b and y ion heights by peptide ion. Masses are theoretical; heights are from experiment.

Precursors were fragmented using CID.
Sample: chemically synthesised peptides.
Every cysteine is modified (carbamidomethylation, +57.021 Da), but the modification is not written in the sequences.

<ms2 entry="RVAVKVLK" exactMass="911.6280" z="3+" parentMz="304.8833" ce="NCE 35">
<masses>128.592 147.113 164.111 180.136 213.645 244.184 256.177 260.197 277.692 293.718 327.214 329.237 359.265 378.771 383.769 426.282 487.360 554.377</masses>
<heights>97 30 1 9 9 20 10 26 11 8 100 1 73 3 65 97 24 17</heights>
<annotation>"b2++" "y1" "b3++" "y3++" "b4++" "y4++" "b2" "y2" "b5++" "y5++" "b3" "y6++" "y3" "y7++" "b7++" "b4" "y4" "b5"</annotation>
</ms2>

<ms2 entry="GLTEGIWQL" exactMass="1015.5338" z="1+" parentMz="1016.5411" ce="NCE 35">
<masses>401.203 446.240 458.225 559.324 571.309 616.345 745.388 757.388 846.436 885.446</masses>
<heights>3 28 4 4 37 10 16 76 32 100</heights>
<annotation>"b4" "y3" "b5" "y4" "b6" "y5" "y6" "b7" "y7" "b8"</annotation>
</ms2>

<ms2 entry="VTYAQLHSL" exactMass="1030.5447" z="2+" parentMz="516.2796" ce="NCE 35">
<masses>201.123 219.134 235.142 356.193 364.187 407.216 416.222 435.224 450.732 466.745 469.277 563.282 597.336 668.373 676.366 813.425 831.436 900.457 932.484</masses>
<heights>22 3 2 12 3 8 29 11 6 10 16 8 22 33 8 10 100 1 10</heights>
<annotation>"b2" "y2" "y4++" "y3" "b3" "b7++" "y7++" "b4" "b8++" "y8++" "y4" "b5" "y5" "y6" "b6" "b7" "y7" "b8" "y8"</annotation>
</ms2>